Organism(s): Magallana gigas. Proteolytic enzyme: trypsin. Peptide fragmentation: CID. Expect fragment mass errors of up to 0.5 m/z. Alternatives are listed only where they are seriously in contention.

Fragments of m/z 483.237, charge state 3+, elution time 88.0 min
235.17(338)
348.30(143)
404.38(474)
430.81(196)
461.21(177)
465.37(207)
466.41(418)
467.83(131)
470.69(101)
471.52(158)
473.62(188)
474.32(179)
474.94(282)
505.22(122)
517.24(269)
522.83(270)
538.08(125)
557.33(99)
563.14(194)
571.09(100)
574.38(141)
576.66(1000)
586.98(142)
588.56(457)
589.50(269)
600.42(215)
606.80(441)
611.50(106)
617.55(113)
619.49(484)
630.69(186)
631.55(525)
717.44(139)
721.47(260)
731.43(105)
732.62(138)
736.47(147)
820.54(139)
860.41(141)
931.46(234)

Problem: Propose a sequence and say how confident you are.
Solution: IIDEEMEAIGAEK
Confidence: 99%

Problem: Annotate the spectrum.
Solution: 404.38 = y4, 430.81 = b7++, 466.41 = b8++, 471.52 = b4, 517.24 = y5, 522.83 = b9++, 586.98 = b11++, 588.56 = y6, 600.42 = b5, 611.50 = y11++, 717.44 = y7, 731.43 = b6, 860.41 = b7, 931.46 = b8

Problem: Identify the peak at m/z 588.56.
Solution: m/z 588.56 is labelled y6, which refers to the last 6 residues (AIGAEK), charge 1+.